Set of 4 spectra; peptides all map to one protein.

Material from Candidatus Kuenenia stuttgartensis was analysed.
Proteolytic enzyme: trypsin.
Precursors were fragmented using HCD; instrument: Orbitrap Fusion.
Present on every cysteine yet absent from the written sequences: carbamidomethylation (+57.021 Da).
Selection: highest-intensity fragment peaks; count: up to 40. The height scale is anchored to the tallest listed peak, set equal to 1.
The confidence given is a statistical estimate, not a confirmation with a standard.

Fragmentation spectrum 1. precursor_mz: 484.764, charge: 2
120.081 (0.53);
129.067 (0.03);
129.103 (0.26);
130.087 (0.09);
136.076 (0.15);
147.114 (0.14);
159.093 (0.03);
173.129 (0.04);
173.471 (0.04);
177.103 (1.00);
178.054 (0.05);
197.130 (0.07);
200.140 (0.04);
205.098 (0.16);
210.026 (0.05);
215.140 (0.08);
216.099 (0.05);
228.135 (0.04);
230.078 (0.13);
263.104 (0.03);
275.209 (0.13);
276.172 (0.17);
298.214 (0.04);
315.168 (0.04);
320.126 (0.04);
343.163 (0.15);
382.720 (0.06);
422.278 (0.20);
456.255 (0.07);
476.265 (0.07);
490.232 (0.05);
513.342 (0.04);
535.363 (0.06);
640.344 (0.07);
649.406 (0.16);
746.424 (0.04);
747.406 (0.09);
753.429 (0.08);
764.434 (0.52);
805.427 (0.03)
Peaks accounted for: 177.10 is a2, 120.08 is F immonium, 764.43 is y6, 129.10 is y1-H2O, 422.28 is y3, 276.17 is internal FK, 649.41 is y5, 205.10 is b2, 343.16 is internal N[Deamidated]NI, 147.11 is y1, 275.21 is y2, 230.08 is internal N[Deamidated]N, 130.09 is y1-NH3, 747.41 is y6-NH3, 456.26 is y7 2+, 535.36 is y4, 382.72 is y6 2+, 490.23 is internal FN[Deamidated]NI, 228.14 is internal NI, 200.14 is internal NI-CO, 320.13 is b3, 263.10 is internal FN[Deamidated]
Plausible peptides: {"GFN[Deamidated]NIFKK": 0.99}

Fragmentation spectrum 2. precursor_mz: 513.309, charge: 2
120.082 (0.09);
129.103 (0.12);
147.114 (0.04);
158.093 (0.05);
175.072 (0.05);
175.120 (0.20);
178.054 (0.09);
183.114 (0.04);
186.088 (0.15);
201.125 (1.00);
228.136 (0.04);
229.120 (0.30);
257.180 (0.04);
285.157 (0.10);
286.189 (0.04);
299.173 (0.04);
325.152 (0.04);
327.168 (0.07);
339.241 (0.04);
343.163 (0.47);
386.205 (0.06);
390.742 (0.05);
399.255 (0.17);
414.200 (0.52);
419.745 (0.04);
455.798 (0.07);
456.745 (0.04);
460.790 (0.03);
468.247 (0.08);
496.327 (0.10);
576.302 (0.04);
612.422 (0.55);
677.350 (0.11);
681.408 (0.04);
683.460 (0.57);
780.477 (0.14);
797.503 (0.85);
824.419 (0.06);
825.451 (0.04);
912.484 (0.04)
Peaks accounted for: 201.13 is a2, 797.50 is y7, 683.46 is y6, 612.42 is y5, 414.20 is b4, 343.16 is b3, 229.12 is b2, 175.12 is y1, 399.26 is y7 2+, 186.09 is internal NA, 780.48 is y7-NH3, 285.16 is internal NAV, 496.33 is y4-NH3, 455.80 is y8 2+, 386.21 is a4, 158.09 is y1-NH3, 390.74 is y7-NH3 2+, 257.18 is y4 2+, 325.15 is b3-H2O, 339.24 is internal PIK, 228.14 is internal LN, 286.19 is y2-NH3, 299.17 is internal LNA
Plausible peptides: {"DLNAVPIKR": 0.99}

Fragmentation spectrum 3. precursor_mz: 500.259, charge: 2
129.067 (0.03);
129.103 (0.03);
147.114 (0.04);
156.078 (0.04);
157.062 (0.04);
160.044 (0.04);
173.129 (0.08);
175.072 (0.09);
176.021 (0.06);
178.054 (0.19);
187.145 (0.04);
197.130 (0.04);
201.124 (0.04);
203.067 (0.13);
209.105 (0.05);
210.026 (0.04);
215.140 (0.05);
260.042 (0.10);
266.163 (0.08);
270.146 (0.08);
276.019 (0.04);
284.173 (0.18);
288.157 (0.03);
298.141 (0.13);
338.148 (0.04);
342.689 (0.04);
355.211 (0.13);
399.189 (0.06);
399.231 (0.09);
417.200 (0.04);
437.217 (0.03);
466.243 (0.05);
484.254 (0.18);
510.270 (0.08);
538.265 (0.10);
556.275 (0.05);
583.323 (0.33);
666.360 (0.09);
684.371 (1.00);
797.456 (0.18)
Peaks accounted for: 684.37 is y6, 583.32 is y5, 484.25 is y4, 797.46 is y7, 284.17 is y2, 203.07 is b2, 355.21 is y3, 298.14 is b3-H2O, 175.07 is a2, 666.36 is y6-H2O, 399.23 is y7 2+, 266.16 is y2-H2O, 173.13 is internal SI-CO, 399.19 is b4-H2O, 209.11 is internal AH, 466.24 is y4-H2O, 215.14 is internal IT, 197.13 is internal IT-H2O, 201.12 is internal SI, 417.20 is b4, 147.11 is y1, 187.15 is internal IT-CO, 338.15 is internal EAH, 342.69 is y6 2+, 437.22 is internal VEAH, 129.10 is y1-H2O, 288.16 is a3
Plausible peptides: {"N[Deamidated]SITVEAHK": 0.98}

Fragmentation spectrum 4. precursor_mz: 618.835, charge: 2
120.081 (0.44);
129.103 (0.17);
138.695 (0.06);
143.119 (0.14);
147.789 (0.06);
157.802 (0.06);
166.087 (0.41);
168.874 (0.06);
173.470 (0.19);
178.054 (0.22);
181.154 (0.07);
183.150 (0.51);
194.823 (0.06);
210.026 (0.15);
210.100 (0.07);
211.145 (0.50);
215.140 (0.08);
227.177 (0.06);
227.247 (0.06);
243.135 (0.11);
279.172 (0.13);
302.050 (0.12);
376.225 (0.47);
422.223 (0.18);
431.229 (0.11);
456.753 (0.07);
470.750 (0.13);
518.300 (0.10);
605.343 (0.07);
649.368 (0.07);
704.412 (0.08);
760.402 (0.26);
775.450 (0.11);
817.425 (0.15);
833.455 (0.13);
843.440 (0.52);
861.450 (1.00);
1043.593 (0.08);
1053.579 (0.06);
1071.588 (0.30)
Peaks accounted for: 861.45 is b8, 843.44 is b8-H2O, 183.15 is internal PL-CO, 211.15 is internal PL, 376.23 is y3, 120.08 is F immonium, 166.09 is y1, 1071.59 is b10, 760.40 is b7, 422.22 is b8-H2O 2+, 279.17 is y2, 470.75 is b9-H2O 2+, 833.46 is a8, 431.23 is b8 2+, 518.30 is b4, 1043.59 is a10, 1053.58 is b10-H2O
Plausible peptides: {"KLFEGGQTPLF": 0.99}

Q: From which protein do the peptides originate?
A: Large ribosomal subunit protein uL15 (rplO, Q1Q158, Kuenenia stuttgartiensis).

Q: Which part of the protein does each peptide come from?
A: DLNAVPIKR (5-13), KLFEGGQTPLF (48-58), GFNNIFKK (65-72), NSITVEAHK (119-127).

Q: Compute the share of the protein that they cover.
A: Out of 147 residues, 37; that is 25%.